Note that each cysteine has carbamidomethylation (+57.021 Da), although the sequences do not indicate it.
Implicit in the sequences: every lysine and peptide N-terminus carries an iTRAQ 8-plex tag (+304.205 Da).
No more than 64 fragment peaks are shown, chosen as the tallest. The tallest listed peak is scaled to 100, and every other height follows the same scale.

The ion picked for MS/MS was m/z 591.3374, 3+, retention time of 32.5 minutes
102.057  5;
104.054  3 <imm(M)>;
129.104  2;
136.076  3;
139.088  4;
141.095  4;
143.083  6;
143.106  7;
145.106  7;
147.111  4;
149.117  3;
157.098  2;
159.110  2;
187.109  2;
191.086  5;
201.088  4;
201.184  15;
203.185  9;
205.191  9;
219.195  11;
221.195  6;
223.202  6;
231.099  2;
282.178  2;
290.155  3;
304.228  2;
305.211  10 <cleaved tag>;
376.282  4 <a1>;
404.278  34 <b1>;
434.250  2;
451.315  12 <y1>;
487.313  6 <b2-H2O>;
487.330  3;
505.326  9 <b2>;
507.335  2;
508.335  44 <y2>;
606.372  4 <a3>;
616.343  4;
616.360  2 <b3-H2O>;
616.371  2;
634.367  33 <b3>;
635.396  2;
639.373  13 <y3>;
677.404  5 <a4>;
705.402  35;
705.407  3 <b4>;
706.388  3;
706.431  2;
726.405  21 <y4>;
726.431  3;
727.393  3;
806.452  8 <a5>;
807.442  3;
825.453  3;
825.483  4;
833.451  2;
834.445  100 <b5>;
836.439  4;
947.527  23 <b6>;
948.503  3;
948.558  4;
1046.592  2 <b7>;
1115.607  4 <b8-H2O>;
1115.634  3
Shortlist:
* VTEAEIVSMGK [99%]
Elemental formula: C63[13C]14H134N18[15N]2O24S
Theoretical neutral mass: 1771.0011 Da
Precursor error: -6.0 ppm
Share of listed intensity explained: 62%
Backbone bonds with an ion: 10 of 10
Source protein: Calponin-homology (CH) domain-containing protein (FLNB, A0ABI7YC43)
Position in protein: 2171-2181
Protein's organism: Felis catus
Measured neutral mass: 1770.990 Da

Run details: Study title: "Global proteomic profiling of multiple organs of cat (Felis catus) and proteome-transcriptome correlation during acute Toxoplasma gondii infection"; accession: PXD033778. organism=Felis catus. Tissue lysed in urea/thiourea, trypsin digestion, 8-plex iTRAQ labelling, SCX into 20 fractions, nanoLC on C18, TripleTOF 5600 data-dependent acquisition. The digest was prepared with trypsin. Tandem mass spectra were obtained on TripleTOF 5600.